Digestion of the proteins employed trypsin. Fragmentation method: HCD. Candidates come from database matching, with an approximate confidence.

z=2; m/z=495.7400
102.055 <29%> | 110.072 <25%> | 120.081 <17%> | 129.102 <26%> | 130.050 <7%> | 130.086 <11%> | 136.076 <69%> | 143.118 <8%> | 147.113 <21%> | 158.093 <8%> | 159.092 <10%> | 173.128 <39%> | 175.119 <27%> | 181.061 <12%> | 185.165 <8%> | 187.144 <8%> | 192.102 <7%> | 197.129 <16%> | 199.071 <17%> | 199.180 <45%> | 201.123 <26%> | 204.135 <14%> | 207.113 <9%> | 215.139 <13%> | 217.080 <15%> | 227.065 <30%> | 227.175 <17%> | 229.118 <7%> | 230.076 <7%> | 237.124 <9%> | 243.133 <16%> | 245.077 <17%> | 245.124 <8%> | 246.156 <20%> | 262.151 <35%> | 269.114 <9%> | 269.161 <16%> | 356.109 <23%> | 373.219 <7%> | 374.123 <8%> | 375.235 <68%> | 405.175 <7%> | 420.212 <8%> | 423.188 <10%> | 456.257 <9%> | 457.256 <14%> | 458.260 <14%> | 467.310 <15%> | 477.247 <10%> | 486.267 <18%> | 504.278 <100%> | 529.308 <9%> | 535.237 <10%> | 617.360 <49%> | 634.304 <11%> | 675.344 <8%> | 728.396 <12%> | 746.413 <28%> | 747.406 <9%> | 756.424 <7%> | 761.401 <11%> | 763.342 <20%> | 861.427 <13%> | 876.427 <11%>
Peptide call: EDELELSR
Assignment confidence: 0.99
Runners-up: none close
Mods: none; Elemental formula: C40H67N11O18; Calculated mass: 989.4666 Da; Intensity explained: 47%; Backbone bonds with an ion: 7 of 7; Order not shown by the fragments: none
Labelled peaks: 504.278 (y4) | 375.235 (y3) | 617.360 (y5) | 173.128 (int(LS-28)) | 262.151 (y2) | 227.065 (b2-18) | 102.055 (a1) | 175.119 (y1) | 201.123 (int(LS)) | 356.109 (b3-18) | 486.267 (y4-18) | 245.077 (b2) | 243.133 (int(EL)) | 217.080 (a2) | 215.139 (int(EL-28)) | 861.427 (y7) | 728.396 (y6-18) | 158.093 (y1-17) | 374.123 (b3) | 245.124 (y2-17)